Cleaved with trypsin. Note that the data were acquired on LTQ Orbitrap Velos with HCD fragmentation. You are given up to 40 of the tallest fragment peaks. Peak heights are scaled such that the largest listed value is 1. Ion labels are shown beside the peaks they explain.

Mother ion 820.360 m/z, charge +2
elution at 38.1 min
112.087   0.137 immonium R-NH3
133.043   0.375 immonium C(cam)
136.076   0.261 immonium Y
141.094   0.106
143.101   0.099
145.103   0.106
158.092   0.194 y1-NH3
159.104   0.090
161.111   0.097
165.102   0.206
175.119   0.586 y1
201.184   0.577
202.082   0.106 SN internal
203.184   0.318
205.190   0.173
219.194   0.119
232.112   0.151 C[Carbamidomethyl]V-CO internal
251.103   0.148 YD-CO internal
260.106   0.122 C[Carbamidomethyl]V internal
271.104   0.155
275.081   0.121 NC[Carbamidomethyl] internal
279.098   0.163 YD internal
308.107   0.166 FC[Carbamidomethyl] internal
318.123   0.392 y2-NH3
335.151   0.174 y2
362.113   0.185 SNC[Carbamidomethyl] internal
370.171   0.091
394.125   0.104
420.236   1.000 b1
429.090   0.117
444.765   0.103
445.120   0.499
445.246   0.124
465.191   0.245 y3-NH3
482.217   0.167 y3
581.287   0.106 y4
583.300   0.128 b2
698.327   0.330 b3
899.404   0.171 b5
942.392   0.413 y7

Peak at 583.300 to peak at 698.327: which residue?
The residue matching the gap of 115.027 is aspartate (D), residue mass 115.027.

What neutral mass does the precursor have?
1638.705 Da [(m/z − 1.00728) × 2].

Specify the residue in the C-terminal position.
Arginine (R).

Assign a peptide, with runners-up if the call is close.
[iTRAQ8plex]-DYDSNC[Carbamidomethyl]VFC[Carbamidomethyl]R, firm, 99%

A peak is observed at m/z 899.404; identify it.
Ion: b5. m/z: 899.404. Corresponds to the first 5 residues (DYDSN), charge 1+.